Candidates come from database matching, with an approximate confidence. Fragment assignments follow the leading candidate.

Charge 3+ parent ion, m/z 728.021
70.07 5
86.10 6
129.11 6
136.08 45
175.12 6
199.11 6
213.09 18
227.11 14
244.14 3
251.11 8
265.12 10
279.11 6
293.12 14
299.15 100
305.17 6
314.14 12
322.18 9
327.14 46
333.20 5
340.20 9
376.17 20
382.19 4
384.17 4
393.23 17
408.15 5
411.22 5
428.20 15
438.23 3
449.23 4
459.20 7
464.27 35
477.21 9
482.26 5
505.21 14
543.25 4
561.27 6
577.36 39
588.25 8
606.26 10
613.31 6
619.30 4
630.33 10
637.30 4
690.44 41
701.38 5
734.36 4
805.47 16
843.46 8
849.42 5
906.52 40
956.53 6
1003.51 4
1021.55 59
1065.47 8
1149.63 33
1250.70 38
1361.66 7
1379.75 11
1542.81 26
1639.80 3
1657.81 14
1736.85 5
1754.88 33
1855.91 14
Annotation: {"imm(P)": 70.07, "imm(L/I)": 86.10, "imm(Y)": 136.08, "y1": 175.12, "a2": 299.15, "y2-NH3": 305.17, "y2": 322.18, "b2": 327.14, "y3-NH3": 376.17, "y10+++": 384.17, "y3": 393.23, "b3": 428.20, "y4": 464.27, "y5": 577.36, "y16+++": 619.30, "y6": 690.44, "y7": 805.47, "y8": 906.52, "y9-H2O": 1003.51, "y9": 1021.55, "y10": 1149.63, "y11": 1250.70, "y12-H2O": 1361.66, "y12": 1379.75, "y13": 1542.81, "y14-H2O": 1639.80, "y14": 1657.81, "y15-H2O": 1736.85, "y15": 1754.88, "y16": 1855.91}
Leading candidate: YYTPDYETKDTDILAAFR
How sure: 99%
Also possible: none found
Chemical formula: C100H144N22O33
Explained intensity: 74%
Bonds covered: 16 of 17
Stretches of unproven order: none

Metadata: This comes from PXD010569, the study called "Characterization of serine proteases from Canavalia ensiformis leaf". Organism: Canavalia ensiformis. Experimental condition: run type: fraction series; material: leaf; extract: water extract, benzamidine-sepharose affinity eluate (serine protease enriched); fraction: gel band 1. Digestion enzyme: trypsin. Instrument = Q-Tof micro. Fragment masses are of low resolution, good to about 0.5 m/z.